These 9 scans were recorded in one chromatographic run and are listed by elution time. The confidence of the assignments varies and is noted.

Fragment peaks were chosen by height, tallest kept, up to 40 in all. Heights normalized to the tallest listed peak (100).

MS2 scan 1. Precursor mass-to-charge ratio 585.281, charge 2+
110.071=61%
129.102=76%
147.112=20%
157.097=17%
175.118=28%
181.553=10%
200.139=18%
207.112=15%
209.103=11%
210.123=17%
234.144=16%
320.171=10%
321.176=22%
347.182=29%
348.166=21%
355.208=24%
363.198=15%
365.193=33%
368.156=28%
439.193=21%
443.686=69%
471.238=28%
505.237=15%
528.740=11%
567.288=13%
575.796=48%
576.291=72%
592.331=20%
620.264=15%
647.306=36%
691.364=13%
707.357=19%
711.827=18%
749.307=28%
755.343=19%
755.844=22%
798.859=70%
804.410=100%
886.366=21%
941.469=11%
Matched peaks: 175.118 = y(1) +R, 505.237 = y(4) +SQN(+0.98), 620.264 = y(5) +D, 749.307 = y(6) +E, 886.366 = y(7) +H, 443.686 = y(7)++, 528.740 = y(9)++ +GI, 110.071 = imm(H)
Top hit: LGIHEDSQN(+0.98)R (confidence 0.80); alternatively LGIHEDSQ(+0.98)NR (confidence 0.15)

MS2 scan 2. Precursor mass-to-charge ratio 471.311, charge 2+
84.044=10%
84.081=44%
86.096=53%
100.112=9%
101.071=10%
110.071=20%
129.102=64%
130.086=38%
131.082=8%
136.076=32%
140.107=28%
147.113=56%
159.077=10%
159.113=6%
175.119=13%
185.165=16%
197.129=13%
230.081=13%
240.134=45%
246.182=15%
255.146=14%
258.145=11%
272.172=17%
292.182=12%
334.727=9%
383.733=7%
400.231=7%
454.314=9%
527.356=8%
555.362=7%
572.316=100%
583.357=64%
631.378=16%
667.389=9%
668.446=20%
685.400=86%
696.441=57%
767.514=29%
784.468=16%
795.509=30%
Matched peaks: 147.113 = y(1) +K, 246.182 = y(2) +V, 454.314 = b(3) +RIK(+56.03), 583.357 = b(4) +E, 292.182 = b(4)++, 696.441 = b(5) +I, 795.509 = b(6) +V, 129.102 = y(1)-H2O, 130.086 = y(1)-NH3, 555.362 = a(4), 668.446 = a(5), 767.514 = a(6), 84.044 = imm(E-H2O), 84.081 = imm(K-NH3), 86.096 = imm(L/I)
Top hit: RIK(+56.03)EIVK (confidence 0.85)

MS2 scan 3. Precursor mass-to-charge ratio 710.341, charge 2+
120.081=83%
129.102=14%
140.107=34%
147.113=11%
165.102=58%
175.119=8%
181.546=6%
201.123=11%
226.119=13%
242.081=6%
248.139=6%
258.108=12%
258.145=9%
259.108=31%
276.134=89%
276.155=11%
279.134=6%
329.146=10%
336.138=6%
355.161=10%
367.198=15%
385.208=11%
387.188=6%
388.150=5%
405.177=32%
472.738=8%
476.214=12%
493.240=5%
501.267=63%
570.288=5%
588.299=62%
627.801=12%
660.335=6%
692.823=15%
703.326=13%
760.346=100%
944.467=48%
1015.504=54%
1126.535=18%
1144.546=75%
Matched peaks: 147.113 = y(1) +K, 276.155 = y(2) +E, 501.267 = y(4) +PQ, 588.299 = y(5) +S, 703.326 = y(6) +D, 760.346 = y(7) +G, 944.467 = y(8) +K(+56.03), 472.738 = y(8)++, 1015.504 = y(9) +A, 276.134 = b(2) +FQ, 405.177 = b(3) +E, 476.214 = b(4) +A, 660.335 = b(5) +K(+56.03), 129.102 = y(1)-H2O, 258.145 = y(2)-H2O, 387.188 = y(3)-NH3, 570.288 = y(5)-H2O, 627.801 = y(11)-H2O++, 259.108 = b(2)-NH3, 388.150 = b(3)-NH3, 248.139 = a(2), 226.119 = int(PQ), 258.108 = int(QE), 329.146 = int(QEA), 355.161 = int(PQE), 367.198 = int(EAK(+56.03)-H2O), 385.208 = int(EAK(+56.03)), 120.081 = imm(F)
Top hit: FQEAK(+56.03)GDSPQEK (confidence 0.90)

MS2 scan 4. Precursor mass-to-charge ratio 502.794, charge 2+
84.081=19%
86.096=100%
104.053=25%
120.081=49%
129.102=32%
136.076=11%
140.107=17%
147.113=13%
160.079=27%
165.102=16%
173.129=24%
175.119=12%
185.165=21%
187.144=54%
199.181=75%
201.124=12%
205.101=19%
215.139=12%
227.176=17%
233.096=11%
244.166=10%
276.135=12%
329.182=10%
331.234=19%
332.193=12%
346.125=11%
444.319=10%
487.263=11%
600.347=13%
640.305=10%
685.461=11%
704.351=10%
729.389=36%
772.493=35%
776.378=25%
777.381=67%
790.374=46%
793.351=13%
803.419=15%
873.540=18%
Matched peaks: 147.113 = y(1) +K, 331.234 = y(2) +K(+56.03), 444.319 = y(3) +I, 685.461 = y(5) +GK(+56.03), 772.493 = y(6) +S, 873.540 = y(7) +T, 233.096 = b(2) +MT, 129.102 = y(1)-H2O, 205.101 = a(2), 329.182 = int(SGK(+56.03)), 84.081 = imm(K-NH3), 86.096 = imm(L/I), 104.053 = imm(M)
Top hit: MTSGK(+56.03)IK(+56.03)K (confidence 0.90)

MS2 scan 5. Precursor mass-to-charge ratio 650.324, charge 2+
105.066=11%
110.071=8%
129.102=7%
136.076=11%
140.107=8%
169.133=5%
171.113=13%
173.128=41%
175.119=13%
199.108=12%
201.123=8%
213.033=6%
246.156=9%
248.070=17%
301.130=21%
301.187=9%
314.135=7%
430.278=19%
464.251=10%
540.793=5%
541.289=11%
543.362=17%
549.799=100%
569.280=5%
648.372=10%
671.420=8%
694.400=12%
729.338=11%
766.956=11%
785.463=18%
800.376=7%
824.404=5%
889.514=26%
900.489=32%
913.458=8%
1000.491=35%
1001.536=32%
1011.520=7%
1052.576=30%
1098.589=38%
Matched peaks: 301.187 = y(3) +GPK, 464.251 = y(4) +Y, 648.372 = y(5) +K(+56.03), 889.514 = y(7) +GK(+56.03), 1052.576 = y(8) +Y, 248.070 = b(2) +SC(+57.02), 129.102 = y(1)-H2O, 136.076 = imm(Y)
Top hit: SC(+57.02)YGK(+56.03)K(+56.03)YGPK (confidence 0.90)

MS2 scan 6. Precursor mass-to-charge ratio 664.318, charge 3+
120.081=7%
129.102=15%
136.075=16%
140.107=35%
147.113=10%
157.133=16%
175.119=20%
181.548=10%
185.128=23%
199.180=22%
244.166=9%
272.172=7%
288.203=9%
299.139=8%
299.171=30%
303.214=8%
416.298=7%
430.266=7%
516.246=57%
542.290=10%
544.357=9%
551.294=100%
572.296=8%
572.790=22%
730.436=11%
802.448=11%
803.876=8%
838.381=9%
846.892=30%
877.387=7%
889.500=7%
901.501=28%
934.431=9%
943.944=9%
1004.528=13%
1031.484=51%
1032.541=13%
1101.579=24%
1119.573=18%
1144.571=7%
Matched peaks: 175.119 = y(1) +R, 303.214 = y(2) +K, 416.298 = y(3) +I, 544.357 = y(4) +Q, 730.436 = y(5) +W, 901.501 = y(7) +GN, 1032.541 = y(8) +M, 1119.573 = y(9) +S, 846.892 = y(14)++, 299.171 = b(2) +NK(+56.03), 838.381 = y(14)-NH3++
Top hit: NK(+56.03)SNEDQSMGNWQIKR (confidence 0.90)

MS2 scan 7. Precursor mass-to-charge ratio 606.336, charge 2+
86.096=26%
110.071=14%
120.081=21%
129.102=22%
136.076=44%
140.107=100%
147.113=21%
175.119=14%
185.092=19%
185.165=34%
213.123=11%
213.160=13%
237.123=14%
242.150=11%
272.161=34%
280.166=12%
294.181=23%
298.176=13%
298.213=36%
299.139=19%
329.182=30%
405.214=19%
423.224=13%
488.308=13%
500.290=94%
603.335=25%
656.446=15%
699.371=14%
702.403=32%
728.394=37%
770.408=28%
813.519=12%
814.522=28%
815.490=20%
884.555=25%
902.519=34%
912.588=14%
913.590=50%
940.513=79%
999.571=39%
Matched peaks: 147.113 = y(1) +K, 294.181 = y(2) +F, 423.224 = y(3) +E, 699.371 = y(5) +YI, 770.408 = y(6) +A, 940.513 = y(8) +GI, 272.161 = b(2) +SK(+56.03), 329.182 = b(3) +G, 129.102 = y(1)-H2O, 405.214 = y(3)-H2O, 242.150 = int(GIA), 86.096 = imm(L/I), 120.081 = imm(F), 136.076 = imm(Y)
Top hit: SK(+56.03)GIAYIEFK (confidence 0.90)

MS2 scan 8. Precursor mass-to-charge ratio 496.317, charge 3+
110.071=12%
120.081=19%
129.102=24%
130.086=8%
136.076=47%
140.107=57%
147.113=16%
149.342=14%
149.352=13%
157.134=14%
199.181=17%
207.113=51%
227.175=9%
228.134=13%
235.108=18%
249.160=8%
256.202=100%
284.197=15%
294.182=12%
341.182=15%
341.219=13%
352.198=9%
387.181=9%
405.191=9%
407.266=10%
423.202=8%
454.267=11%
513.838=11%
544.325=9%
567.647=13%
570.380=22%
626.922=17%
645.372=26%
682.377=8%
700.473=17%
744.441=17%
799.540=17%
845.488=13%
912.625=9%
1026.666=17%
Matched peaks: 147.113 = y(1) +K, 700.473 = y(5), 799.540 = y(6) +V, 912.625 = y(7) +L, 1026.666 = y(8) +N, 513.838 = y(8)++, 570.380 = y(9)++ +L, 626.922 = y(10)++ +I, 235.108 = b(2) +AY, 129.102 = y(1)-H2O, 130.086 = y(1)-NH3, 207.113 = a(2), 341.219 = int(ILN), 136.076 = imm(Y)
Top hit: AYILNLVKQIK(+56.03)K (confidence 0.50); alternatively AYILNLVK(+56.03)QIKK (confidence 0.40)

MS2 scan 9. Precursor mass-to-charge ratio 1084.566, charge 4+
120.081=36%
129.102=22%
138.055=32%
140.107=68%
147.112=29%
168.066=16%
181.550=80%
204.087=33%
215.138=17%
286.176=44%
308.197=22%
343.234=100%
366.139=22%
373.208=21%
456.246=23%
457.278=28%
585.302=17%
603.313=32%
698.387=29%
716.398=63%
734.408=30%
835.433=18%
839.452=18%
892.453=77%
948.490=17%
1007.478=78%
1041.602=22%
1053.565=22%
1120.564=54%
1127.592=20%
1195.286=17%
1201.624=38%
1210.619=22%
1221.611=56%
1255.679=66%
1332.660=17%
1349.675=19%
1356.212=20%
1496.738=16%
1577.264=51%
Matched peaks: 147.112 = y(1) +K, 343.234 = y(3) +PV, 457.278 = y(4) +N, 835.433 = y(7) +SQY, 892.453 = y(8) +G, 1007.478 = y(9) +D, 1120.564 = y(10) +L, 1221.611 = y(11) +T, 1349.675 = y(12) +Q, 1496.738 = y(13) +F, 286.176 = b(2) +TK(+56.03), 373.208 = b(3) +S, 734.408 = b(6) +TFL, 1041.602 = b(9) +PPL, 1255.679 = b(23)++, 129.102 = y(1)-H2O, 456.246 = b(4)-H2O, 603.313 = b(5)-H2O, 716.398 = b(6)-H2O, 215.138 = int(LT), 308.197 = int(LPP), 120.081 = imm(F)
Top hit: TK(+56.03)STFLPPLPTSVQNLAHPPEVVLTDFQTLDGSQYNPVK (confidence 0.40)

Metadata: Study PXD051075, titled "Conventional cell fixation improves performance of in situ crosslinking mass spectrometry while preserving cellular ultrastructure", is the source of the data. The study's record names Escherichia coli and Homo sapiens. Recorded for this sample: strain: A549; material: cells; treatment: no fixation; dose: 1 mM labeling reagent; time: 30 min labeling; medium: Ham's F-12K with 10% FBS. The digesting enzyme was trypsin. Measured on Orbitrap Eclipse (HCD).